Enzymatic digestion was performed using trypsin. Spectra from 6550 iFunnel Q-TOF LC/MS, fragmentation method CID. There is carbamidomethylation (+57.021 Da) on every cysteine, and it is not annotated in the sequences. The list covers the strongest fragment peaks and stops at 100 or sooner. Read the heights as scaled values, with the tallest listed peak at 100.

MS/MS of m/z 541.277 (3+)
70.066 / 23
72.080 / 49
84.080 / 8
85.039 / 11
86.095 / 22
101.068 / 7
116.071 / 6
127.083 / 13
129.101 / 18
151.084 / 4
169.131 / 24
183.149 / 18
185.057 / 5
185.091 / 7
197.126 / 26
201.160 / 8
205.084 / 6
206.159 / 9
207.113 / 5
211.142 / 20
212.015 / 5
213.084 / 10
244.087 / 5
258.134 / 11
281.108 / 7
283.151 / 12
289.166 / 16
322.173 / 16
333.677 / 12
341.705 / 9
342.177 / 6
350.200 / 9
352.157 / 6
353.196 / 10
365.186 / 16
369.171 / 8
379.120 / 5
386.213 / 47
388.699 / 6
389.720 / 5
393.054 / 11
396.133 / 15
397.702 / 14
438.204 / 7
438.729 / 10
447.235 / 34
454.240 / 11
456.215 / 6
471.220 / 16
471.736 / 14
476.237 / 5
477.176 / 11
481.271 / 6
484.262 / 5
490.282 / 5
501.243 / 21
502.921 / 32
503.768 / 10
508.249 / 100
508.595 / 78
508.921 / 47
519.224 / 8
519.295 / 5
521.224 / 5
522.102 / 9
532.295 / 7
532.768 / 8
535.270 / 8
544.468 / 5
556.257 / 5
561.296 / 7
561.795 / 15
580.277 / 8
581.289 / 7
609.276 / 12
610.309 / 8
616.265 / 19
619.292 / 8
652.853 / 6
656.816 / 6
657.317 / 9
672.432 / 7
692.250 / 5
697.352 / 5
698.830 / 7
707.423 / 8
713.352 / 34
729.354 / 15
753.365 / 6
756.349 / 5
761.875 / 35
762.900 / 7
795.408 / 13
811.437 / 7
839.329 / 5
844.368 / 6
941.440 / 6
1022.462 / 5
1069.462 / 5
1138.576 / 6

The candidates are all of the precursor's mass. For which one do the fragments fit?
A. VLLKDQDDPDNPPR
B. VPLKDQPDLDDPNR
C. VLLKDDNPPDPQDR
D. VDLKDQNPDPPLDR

It is B, VPLKDQPDLDDPNR. b and y ions with a match: 1 for A, 16 for B, 2 for C and 2 for D.

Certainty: high, 99%
Matched peaks:
- y2, 289.17
- y3, 386.21
- y4, 501.24
- y5, 616.27
- y6, 729.35
- y6 2+, 365.19
- y7, 844.37
- y8, 941.44
- y8 2+, 471.22
- y11 2+, 656.82
- y12 2+, 713.35
- y13 2+, 761.88
- b2, 197.13
- b7 2+, 389.72
- b8 2+, 447.24
- b10 2+, 561.30
- y13-NH3 2+, 753.37
- b4-NH3 2+, 211.14
- b8-NH3 2+, 438.73
- a2, 169.13
- precursor-H2O 3+, 535.27
- P immonium, 70.07
- V immonium, 72.08
- K-NH3 immonium, 84.08
- L/I immonium, 86.10
- y11 2+ isotope, 657.32